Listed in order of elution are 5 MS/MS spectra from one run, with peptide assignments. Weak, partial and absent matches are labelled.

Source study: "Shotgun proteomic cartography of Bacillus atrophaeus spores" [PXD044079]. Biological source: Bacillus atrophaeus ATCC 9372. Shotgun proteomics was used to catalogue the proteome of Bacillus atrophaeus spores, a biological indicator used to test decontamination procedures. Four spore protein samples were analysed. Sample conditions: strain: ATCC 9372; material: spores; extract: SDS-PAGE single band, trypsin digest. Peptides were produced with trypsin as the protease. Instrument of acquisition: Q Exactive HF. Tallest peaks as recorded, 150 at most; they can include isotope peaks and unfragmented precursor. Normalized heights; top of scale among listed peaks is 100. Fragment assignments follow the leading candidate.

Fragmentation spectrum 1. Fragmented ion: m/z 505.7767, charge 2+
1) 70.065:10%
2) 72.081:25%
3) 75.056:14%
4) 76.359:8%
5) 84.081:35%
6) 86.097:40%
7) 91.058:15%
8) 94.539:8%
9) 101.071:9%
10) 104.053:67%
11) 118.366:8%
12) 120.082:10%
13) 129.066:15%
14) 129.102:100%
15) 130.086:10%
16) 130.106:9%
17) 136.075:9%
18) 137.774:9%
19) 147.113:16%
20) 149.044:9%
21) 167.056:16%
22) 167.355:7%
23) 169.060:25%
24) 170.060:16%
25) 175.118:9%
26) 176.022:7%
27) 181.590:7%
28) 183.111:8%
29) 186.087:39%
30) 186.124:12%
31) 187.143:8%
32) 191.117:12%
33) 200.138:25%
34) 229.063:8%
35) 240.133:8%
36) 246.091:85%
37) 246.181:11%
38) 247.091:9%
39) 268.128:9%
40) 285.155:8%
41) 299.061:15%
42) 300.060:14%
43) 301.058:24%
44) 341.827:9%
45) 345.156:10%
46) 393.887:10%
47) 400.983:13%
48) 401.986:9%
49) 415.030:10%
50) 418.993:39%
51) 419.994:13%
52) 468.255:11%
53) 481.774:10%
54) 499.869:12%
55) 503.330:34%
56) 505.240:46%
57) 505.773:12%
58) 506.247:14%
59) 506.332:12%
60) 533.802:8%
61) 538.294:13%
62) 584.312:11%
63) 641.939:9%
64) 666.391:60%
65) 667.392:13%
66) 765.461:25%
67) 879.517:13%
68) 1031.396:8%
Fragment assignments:
y1 +K 147.113
y4 +TVR 503.330
y5 +Y 666.391
y6 +V 765.461
b2 +MN 246.091
b3 +V 345.156
y1-H2O 129.102
y1-NH3 130.086
b2-NH3 229.063
precursor²⁺ 505.773
V immonium 72.081
K-NH3 immonium 84.081
M immonium 104.053
Y immonium 136.075
y1-H2O iso1 130.106
b2 iso1 247.091
y5 iso1 667.392
Rank 1: MNVYTVRK
Reliability: 99%
Backbone bonds with an ion: 4 of 7

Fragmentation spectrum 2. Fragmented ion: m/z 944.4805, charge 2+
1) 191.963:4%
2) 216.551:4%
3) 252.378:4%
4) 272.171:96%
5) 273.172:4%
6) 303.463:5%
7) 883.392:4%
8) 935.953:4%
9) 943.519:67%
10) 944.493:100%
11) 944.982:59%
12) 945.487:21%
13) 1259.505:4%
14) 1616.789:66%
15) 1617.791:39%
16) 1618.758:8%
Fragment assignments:
y2 +PR 272.171
b14 1616.789
precursor-NH3²⁺ 935.953
y2 iso1 273.172
b14 iso1 1617.791
Rank 1: AVRETLAEKPNEYDPR
Reliability: 60%

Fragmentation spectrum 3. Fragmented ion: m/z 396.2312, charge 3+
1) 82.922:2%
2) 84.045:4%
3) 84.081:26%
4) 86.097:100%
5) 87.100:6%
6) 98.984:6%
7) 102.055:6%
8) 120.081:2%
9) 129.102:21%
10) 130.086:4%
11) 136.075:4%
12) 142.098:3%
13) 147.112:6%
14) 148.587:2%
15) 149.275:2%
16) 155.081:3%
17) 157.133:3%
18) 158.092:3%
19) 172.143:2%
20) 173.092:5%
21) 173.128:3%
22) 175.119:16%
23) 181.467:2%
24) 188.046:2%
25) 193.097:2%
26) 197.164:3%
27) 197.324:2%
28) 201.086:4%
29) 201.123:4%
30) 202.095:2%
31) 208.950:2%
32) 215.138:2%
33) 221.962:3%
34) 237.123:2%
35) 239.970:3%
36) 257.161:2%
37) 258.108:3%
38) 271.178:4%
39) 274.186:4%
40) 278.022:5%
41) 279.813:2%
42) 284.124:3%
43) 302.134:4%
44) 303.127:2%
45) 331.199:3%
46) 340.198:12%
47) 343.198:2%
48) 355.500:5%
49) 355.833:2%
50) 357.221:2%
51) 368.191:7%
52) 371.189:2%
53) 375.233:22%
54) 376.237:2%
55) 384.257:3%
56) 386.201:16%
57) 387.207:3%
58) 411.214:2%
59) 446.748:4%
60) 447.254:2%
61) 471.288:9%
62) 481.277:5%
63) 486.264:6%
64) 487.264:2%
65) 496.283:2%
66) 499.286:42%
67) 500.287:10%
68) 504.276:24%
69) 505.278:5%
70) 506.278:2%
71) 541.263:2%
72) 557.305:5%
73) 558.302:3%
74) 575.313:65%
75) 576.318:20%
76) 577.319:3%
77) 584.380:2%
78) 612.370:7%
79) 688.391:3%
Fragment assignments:
y1 +R 175.119
y2 +V 274.186
y3 +T 375.233
y4 +E 504.276
y5 +A 575.313
y6 +I 688.391
b3 +KAA 271.178
b4 +D 386.201
b5 +I 499.286
b6 +I 612.370
y1-NH3 158.092
y2-NH3 257.161
y3-H2O 357.221
y4-H2O 486.264
y5-H2O 557.305
b4-H2O 368.191
b5-H2O 481.277
a2 172.143
a5 471.288
internal-AE-CO 173.092
internal-TV-CO 173.128
internal-AE 201.086
internal-TV 201.123
internal-AAD 258.108
internal-AET-H2O 284.124
internal-AET 302.134
internal-AADI 371.189
E-H2O immonium 84.045
K-NH3 immonium 84.081
L/I immonium 86.097
E immonium 102.055
L/I immonium iso1 87.100
y3 iso1 376.237
b4 iso1 387.207
y4-H2O iso1 487.264
b5 iso1 500.287
y4 iso1 505.278
y4 iso2 506.278
y5 iso1 576.318
y5 iso2 577.319
Rank 1: KAADIIAETVR
Reliability: 99%
Backbone bonds with an ion: 8 of 10

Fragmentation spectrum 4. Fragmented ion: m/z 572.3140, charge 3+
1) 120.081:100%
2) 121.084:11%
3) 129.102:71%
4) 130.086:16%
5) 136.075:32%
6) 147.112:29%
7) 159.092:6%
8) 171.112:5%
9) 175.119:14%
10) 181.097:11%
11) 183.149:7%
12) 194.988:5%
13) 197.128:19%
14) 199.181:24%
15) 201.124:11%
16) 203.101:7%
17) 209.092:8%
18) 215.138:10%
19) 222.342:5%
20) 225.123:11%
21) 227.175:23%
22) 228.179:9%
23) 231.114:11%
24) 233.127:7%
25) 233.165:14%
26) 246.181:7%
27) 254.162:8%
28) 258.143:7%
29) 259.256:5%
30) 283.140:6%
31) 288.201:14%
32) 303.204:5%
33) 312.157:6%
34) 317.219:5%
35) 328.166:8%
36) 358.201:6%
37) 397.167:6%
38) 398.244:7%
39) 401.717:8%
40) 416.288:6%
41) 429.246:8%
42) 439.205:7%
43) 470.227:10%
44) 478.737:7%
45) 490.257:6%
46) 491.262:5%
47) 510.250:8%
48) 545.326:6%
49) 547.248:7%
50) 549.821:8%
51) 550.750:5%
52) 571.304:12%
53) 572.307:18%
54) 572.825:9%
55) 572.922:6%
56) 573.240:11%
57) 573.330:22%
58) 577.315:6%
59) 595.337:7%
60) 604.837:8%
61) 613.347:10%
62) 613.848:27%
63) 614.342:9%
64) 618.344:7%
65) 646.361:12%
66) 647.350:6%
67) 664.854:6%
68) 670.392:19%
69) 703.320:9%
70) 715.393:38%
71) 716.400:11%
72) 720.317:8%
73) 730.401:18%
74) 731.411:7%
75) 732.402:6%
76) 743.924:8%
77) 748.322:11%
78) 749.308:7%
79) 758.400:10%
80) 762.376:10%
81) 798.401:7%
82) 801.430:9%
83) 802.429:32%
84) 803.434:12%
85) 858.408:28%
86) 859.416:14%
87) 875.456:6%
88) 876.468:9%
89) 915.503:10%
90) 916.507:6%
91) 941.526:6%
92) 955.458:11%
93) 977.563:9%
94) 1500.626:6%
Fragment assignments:
y1 +K 147.112
y2 +V 246.181
y3 +A 317.219
y4 +V 416.288
y6 +SD 618.344
y7 +P 715.393
y7²⁺ 358.201
b2 +TT 203.101
b7 703.320
y1-H2O 129.102
y1-NH3 130.086
b8-H2O 798.401
precursor³⁺ 572.307
y7 iso1 716.400
Rank 1: TTTGNVELAIPSDVAVK
Reliability: 90%
Backbone bonds with an ion: 8 of 16

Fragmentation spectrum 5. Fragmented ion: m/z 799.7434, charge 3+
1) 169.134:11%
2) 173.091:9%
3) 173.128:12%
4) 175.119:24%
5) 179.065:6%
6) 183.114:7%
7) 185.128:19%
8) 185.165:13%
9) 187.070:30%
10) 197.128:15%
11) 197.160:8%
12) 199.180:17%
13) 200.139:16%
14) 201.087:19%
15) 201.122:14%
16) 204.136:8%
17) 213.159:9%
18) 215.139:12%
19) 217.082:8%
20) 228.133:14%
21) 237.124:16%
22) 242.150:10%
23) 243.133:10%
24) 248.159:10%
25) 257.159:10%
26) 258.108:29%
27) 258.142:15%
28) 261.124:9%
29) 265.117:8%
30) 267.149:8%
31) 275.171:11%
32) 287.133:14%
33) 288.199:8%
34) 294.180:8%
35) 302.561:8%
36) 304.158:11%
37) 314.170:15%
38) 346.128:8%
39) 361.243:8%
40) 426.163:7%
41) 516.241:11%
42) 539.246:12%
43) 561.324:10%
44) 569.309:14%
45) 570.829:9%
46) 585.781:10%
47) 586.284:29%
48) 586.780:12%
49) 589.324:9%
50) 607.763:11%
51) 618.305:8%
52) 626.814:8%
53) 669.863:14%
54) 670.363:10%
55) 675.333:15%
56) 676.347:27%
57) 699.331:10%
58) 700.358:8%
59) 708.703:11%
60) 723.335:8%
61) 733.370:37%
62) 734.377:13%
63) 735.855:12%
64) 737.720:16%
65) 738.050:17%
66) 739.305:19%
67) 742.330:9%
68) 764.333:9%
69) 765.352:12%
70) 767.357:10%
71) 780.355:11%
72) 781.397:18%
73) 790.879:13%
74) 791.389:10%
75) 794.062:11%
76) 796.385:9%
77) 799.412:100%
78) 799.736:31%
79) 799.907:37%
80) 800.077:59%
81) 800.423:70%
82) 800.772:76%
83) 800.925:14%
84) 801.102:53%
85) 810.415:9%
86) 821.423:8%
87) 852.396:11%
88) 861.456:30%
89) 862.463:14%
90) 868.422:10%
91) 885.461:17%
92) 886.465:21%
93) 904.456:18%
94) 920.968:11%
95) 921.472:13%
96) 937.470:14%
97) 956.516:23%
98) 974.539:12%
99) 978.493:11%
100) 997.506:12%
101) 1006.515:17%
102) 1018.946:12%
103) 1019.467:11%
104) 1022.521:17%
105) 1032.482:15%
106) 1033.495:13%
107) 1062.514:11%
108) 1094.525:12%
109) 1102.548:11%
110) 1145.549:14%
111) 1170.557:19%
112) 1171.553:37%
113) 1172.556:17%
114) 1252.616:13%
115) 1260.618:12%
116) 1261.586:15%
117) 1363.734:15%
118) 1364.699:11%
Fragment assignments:
y2 +QK 275.171
y6 733.370
y7 +K 861.456
y8 +L 974.539
y9²⁺ +Y 569.309
y10 +D 1252.616
y10²⁺ 626.814
y13²⁺ +EFL 821.423
y14²⁺ +K 885.461
y15²⁺ +A 920.968
y19³⁺ 737.720
b2 +GE 187.070
b3 +A 258.108
b10 1032.482
b12 +LD 1260.618
y2-H2O 257.159
y2-NH3 258.142
y10-NH3²⁺ 618.305
y17-NH3²⁺ 997.506
b5-H2O 426.163
b6-H2O 539.246
precursor-NH3³⁺ 794.062
precursor³⁺ 799.736
internal-GLA 242.150
y6 iso1 734.377
y19³⁺ iso1 738.050
precursor³⁺ iso1 800.077
y7 iso1 862.463
y15²⁺ iso1 921.472
Rank 1: GEAEGLAKEFLDYLKSEEIQK
Reliability: 99%
Backbone bonds with an ion: 12 of 20